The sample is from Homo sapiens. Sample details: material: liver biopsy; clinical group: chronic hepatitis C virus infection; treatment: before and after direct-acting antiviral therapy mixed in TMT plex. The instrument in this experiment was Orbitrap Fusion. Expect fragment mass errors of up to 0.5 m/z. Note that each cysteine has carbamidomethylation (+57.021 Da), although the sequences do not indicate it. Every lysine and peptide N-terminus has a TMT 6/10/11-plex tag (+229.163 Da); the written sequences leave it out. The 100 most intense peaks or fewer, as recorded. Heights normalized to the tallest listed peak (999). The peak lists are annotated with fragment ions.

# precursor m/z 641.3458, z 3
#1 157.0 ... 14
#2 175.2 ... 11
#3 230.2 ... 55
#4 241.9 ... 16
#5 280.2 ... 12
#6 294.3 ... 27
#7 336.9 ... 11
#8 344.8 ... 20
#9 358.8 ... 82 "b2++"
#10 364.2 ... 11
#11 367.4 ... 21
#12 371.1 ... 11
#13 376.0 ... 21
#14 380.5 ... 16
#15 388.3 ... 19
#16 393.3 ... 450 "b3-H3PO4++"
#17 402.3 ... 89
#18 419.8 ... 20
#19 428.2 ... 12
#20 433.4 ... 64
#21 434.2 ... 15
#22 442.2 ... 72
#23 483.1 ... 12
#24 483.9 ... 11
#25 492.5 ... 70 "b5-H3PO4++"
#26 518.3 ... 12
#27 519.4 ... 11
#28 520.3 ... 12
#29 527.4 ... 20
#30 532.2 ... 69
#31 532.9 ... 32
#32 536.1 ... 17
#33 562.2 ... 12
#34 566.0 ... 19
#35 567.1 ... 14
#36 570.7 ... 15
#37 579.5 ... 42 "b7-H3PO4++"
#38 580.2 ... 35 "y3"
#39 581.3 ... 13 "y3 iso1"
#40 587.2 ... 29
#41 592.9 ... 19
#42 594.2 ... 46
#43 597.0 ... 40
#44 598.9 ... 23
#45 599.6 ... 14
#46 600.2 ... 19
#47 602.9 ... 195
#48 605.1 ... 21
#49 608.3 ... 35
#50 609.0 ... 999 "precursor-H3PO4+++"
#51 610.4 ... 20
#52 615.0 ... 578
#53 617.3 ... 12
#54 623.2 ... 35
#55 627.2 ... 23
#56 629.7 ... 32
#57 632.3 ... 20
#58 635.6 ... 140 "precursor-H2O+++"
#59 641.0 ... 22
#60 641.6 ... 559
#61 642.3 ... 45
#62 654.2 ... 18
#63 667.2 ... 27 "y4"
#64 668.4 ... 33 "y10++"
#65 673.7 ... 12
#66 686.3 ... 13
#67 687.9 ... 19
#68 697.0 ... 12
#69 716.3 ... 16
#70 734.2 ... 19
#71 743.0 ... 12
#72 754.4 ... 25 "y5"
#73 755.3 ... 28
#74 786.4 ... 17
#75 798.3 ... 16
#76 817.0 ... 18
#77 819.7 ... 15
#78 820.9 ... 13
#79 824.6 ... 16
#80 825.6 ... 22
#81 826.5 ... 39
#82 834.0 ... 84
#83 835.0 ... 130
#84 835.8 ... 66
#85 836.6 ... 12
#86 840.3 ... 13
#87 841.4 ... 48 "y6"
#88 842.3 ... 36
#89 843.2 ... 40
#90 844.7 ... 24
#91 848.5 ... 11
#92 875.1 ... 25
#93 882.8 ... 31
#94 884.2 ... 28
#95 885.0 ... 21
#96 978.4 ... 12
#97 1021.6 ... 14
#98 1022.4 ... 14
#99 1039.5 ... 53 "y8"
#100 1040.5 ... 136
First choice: KES(ph)PTSSSFGK
Confidence: secure
Share of listed intensity explained: 36%; Protein: Zinc finger protein 318 (ZNF318, Q5VUA4); Protein positions: 1265-1275; Precursor neutral mass: 1921.016 Da